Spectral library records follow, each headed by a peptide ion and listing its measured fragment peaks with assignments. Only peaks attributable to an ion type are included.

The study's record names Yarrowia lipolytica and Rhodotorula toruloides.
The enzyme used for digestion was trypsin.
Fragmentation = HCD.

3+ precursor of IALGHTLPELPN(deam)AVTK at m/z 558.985
110.070/8 "immonium H" | 129.101/9 "y1-18" | 147.112/7 "y1" | 157.132/19 "a2" | 185.127/17 "b2" | 199.106/7 "int. PE-28" | 213.086/8 "int. PN(deam)" | 227.101/22 "int. PE" | 248.159/11 "y2" | 284.124/13 "int. PN(deam)A" |
315.675/32 "y6^2" | 340.186/7 "int. LPE" | 383.192/12 "int. PN(deam)AV" | 409.219/9 "int. LGHT" | 418.265/12 "y4" | 485.264/14 "y9^2" | 533.292/8 "y5" | 575.330/10 "b6-18" | 593.340/18 "b6" | 630.345/100 "y6" |
688.414/15 "b7-18" | 706.424/29 "b7" | 743.428/16 "y7" | 745.919/5 "y14^2" | 781.429/8 "y15^2" | 872.476/8 "y8" | 932.518/47 "b9" | 969.525/29 "y9" | 970.524/35 "y9 iso1" | 1045.610/8 "b10"
Posterior probability: 0.99